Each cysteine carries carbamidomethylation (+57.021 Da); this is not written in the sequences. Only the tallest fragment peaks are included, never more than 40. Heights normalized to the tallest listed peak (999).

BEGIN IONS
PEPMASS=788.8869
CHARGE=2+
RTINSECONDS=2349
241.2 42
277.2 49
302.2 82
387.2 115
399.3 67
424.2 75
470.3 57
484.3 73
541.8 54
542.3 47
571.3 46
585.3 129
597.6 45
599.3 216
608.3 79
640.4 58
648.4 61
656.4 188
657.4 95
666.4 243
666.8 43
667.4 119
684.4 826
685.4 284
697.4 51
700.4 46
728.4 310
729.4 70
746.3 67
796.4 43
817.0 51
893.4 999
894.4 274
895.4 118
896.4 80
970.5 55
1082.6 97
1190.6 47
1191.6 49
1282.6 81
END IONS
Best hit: SIGEPTVPSTLAEEF (prob. 0.99)
Elemental formula: C70H109N15O26
Precursor error: -4.8 ppm
Intensity explained: 65%
Bond coverage: 9 of 14
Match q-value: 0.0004
Source protein: Hydroxyacylglutathione hydrolase, mitochondrial (HAGH, Q16775)
Organism: Homo sapiens
Precursor neutral mass: 1575.759 Da
Annotation: y8 at 893.4, b7 at 684.4, b7 13C at 685.4, y8 13C at 894.4, b7-H2O at 666.4, a7 at 656.4, b6 at 585.3, b4 at 387.2, b11 at 1082.6, b13 at 1282.6, y5 at 608.3, y3 at 424.2, b5 at 484.3, y2-H2O at 277.2, y11 at 1190.6, y7 at 796.4

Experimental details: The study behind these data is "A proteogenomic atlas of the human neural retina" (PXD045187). The sample analysed here came from Homo sapiens. Sample details: material: neural retina; clinical group: healthy (no visual impairment). Digestion: chymotrypsin. The measurements were made on timsTOF Pro 2. Fragment tolerance: 0.5 m/z.